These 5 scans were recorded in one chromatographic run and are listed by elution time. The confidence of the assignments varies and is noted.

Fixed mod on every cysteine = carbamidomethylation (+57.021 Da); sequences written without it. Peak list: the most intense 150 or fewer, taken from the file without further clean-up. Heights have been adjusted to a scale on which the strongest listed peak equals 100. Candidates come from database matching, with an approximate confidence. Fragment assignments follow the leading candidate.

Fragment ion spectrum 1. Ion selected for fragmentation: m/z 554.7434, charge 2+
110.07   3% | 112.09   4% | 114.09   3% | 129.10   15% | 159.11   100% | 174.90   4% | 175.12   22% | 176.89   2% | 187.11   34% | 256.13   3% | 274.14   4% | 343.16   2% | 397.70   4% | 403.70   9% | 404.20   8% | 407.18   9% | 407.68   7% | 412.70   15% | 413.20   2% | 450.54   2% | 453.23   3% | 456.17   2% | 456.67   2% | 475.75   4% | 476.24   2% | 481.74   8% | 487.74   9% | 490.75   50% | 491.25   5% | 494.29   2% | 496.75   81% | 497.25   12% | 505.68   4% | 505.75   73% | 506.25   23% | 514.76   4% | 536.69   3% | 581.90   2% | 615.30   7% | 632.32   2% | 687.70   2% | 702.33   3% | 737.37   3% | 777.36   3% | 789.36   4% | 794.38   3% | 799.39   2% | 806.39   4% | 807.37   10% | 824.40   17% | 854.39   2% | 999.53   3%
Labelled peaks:
159.11: a2
505.75: prec-H3PO4++
187.11: b2
506.25: prec-H3PO4++ iso1
175.12: y1
824.40: y7-H3PO4
412.70: y7-H3PO4++
112.09: imm(R-NH3)
274.14: b3
737.37: y6-H3PO4
256.13: b3-H2O
494.29: y3
343.16: b4-H2O
413.20: y7-H3PO4++ iso1
Top hit: SVSSSS(ph)YRR [outside chance, 35%]; alternatively SVSSS(ph)SYRR [outside chance, 30%]; alternatively SVSS(ph)SSYRR [outside chance, 30%]
Taxon: Homo sapiens
Precursor neutral mass: 1107.472 Da

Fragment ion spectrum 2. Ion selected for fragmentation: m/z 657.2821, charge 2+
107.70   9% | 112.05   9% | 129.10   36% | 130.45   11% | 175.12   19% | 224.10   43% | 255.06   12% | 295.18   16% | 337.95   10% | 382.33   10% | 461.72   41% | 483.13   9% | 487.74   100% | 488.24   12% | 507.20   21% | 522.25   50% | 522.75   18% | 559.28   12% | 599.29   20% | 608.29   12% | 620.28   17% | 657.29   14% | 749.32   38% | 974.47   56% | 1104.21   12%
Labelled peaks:
487.74: y8++
974.47: y8
522.25: y9-H3PO4++
749.32: y6
507.20: y4
175.12: y1
522.75: y9-H3PO4++ iso1
620.28: y5
608.29: prec-H3PO4++
488.24: y8++ iso1
Top hit: ATS(ph)PKELGCDR [secure, 98%]
Modifications: phosphorylation on S3
Theoretical neutral mass: 1312.5483 Da
Taxon: Homo sapiens
Precursor neutral mass: 1312.550 Da
Residues the ladder does not order: A1-S3, P4-K5, G8-D10

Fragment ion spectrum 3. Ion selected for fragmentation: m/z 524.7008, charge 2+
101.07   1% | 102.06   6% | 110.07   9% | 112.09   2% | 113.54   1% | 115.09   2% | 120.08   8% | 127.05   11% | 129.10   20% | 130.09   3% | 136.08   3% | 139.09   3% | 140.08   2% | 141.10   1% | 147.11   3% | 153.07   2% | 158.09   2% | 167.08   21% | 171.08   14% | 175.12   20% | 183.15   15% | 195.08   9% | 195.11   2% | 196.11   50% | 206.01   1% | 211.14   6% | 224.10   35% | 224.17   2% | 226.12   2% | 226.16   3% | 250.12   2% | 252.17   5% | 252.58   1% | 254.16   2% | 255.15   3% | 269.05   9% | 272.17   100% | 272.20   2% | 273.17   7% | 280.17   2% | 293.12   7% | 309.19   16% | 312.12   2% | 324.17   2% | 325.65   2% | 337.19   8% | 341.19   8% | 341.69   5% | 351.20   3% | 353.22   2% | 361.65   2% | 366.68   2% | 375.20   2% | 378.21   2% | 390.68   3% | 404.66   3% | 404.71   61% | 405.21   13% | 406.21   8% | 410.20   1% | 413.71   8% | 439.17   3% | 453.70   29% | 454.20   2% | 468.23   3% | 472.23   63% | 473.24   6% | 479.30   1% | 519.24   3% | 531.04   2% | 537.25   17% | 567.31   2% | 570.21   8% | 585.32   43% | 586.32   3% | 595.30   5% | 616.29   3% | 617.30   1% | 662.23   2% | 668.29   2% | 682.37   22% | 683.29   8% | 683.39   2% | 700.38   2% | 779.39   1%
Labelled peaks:
272.17: y2
472.23: y4-H3PO4
585.32: y5-H3PO4
682.37: y6-H3PO4
175.12: y1
183.15: PI-CO internal
171.08: b2-H3PO4
269.05: b2
570.21: y4
683.29: y5
341.19: y3-H3PO4
273.17: y2 iso1
473.24: y4-H3PO4 iso1
211.14: PI internal
341.69: y6-H3PO4++
255.15: y2-NH3
586.32: y5-H3PO4 iso1
439.17: y3
390.68: y6++
158.09: y1-NH3
254.16: y2-H2O
112.09: imm(R-NH3)
Top hit: TS(ph)PIMS(ph)PR [probable, 90%]; alternatively T(ph)SPIMS(ph)PR [outside chance, 5%]
Modifications: phosphorylation on S2 and phosphorylation on S6
Theoretical neutral mass: 1047.3861 Da
Taxon: Homo sapiens
Precursor neutral mass: 1047.387 Da
Residues the ladder does not order: T1-S2

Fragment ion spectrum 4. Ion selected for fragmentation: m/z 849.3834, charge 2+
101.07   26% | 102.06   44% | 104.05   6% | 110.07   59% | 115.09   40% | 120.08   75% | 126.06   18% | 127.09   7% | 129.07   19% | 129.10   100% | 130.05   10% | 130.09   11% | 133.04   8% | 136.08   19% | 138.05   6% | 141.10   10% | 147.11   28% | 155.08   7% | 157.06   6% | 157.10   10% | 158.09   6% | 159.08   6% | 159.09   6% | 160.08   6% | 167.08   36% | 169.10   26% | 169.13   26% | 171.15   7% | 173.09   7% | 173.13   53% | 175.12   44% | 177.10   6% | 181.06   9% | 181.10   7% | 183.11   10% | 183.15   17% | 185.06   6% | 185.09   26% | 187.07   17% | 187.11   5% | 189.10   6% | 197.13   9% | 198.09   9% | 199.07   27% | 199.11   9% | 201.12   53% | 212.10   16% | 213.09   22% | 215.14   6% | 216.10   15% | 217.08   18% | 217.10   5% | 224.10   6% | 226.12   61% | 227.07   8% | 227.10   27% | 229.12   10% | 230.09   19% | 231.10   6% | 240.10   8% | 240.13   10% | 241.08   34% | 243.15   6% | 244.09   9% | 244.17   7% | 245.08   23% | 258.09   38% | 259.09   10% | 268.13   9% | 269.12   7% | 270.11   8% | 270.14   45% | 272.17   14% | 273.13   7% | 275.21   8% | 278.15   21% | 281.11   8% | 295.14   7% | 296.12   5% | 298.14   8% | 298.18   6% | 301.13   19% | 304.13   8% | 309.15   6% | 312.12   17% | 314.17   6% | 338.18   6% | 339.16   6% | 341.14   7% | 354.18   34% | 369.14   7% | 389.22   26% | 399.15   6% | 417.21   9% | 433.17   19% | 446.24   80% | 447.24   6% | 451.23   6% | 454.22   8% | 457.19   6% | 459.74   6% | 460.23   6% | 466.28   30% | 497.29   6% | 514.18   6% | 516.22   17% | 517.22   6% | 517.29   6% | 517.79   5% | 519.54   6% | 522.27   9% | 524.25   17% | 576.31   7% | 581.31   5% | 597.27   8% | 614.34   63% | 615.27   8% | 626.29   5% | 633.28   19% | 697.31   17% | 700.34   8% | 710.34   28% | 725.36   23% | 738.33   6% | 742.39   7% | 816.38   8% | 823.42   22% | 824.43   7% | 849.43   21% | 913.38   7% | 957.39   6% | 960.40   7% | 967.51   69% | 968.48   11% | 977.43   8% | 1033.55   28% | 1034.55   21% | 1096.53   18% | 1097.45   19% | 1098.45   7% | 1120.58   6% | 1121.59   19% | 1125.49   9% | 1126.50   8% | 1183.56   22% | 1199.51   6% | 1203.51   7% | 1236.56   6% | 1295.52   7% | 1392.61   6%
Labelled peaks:
129.10: y1-H2O
446.24: y4
120.08: imm(F)
967.51: y9
614.34: y6
173.13: a2
201.12: b2
270.14: b3-H3PO4
102.06: imm(E)
354.18: PQQ internal
147.11: y1
101.07: imm(Q)
725.36: y7-NH3
1183.56: y11
278.15: y2
633.28: b6-H3PO4
1096.53: y10
130.09: y1-NH3
240.13: APA internal
183.11: b2-H2O
417.21: b4-H3PO4
522.27: PQQPA internal
700.34: y13-H3PO4++
742.39: y7
451.23: PQQP internal
517.29: y5
104.05: imm(M)
447.24: y4 iso1
Top hit: SLS(ph)FSEPQQPAPAMK [probable, 95%]
Modifications: phosphorylation on S3
Theoretical neutral mass: 1696.7532 Da
Taxon: Homo sapiens
Precursor neutral mass: 1696.752 Da
Residues the ladder does not order: S1-L2, S3-F4, P7-Q8, P12-A13

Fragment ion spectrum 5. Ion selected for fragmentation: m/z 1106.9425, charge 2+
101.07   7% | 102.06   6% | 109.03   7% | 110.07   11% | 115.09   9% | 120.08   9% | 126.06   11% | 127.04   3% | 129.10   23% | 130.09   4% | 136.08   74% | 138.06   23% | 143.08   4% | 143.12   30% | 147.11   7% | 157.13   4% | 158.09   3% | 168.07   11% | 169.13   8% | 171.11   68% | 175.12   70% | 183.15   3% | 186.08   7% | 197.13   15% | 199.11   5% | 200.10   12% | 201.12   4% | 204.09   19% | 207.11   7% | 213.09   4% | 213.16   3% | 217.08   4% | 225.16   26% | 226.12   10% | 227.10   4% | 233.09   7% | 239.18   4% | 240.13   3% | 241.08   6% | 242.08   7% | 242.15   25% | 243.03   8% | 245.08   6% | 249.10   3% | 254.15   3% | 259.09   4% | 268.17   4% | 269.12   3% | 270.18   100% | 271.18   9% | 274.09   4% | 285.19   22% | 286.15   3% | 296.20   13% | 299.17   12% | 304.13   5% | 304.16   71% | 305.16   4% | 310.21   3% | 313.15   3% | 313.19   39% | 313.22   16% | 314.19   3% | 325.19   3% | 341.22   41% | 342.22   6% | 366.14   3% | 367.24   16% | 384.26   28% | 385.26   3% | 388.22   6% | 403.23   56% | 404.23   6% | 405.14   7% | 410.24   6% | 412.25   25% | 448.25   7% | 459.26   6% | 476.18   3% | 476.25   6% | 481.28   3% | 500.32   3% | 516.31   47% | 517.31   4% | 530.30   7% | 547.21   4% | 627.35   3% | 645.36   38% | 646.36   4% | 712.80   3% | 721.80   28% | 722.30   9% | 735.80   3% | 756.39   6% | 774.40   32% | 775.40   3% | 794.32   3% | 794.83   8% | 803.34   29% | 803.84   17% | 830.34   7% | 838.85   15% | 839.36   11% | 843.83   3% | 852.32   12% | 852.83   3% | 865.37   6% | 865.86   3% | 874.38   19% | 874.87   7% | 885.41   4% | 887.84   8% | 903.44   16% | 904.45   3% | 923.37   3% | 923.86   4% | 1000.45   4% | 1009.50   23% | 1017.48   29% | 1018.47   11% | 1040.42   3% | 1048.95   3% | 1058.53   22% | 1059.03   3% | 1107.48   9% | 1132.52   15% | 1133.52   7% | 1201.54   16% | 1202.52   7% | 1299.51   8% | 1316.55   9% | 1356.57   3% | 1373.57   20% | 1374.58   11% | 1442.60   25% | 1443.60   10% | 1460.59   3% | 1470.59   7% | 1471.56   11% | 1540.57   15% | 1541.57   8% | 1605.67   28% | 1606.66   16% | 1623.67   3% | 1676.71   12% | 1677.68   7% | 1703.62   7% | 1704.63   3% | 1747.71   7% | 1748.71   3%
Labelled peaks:
270.18: b3
136.08: imm(Y)
304.16: y2
175.12: y1
171.11: b2
403.23: y3
516.31: y4
341.22: b4
645.36: y5
774.40: y6
143.12: a2
1017.48: y8
384.26: a5
242.15: VAA internal
412.25: b5
1373.57: y12-H3PO4
313.22: a4
903.44: y7
1132.52: y9
1540.57: y13-H3PO4
852.32: y14-H3PO4++
1471.56: y12
1374.58: y12-H3PO4 iso1
115.09: AA-CO internal
271.18: b3 iso1
1299.51: y10
887.84: y15-H3PO4++
1541.57: y13-H3PO4 iso1
1133.52: y9 iso1
404.23: y3 iso1
102.06: imm(E)
756.39: y6-H2O
342.22: b4 iso1
241.08: EE-H2O internal
517.31: y4 iso1
646.36: y5 iso1
143.08: AA internal
259.09: EE internal
305.16: y2 iso1
904.45: y7 iso1
158.09: y1-NH3
286.15: y2-H2O
775.40: y6 iso1
627.35: y5-H2O
385.26: a5 iso1
213.16: LV internal
Top hit: GLVAAYS(ph)GDS(ph)DNEEELVER [secure, 99%]
Modifications: phosphorylation on S7 and phosphorylation on S10
Theoretical neutral mass: 2211.8610 Da
Taxon: Homo sapiens
Precursor neutral mass: 2211.870 Da
Residues the ladder does not order: G1-L2, Y6-S7, G8-D9

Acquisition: Sampled organism(s): Homo sapiens. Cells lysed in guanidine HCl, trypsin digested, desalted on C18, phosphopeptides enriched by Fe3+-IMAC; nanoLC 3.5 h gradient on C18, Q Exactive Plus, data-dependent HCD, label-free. Conditions of this sample: health: multiple myeloma; strain: AMO-1; extract: phosphopeptide enrichment (Fe3+-IMAC). The protein sample was treated with trypsin for digestion. Acquired on Q Exactive Plus with HCD.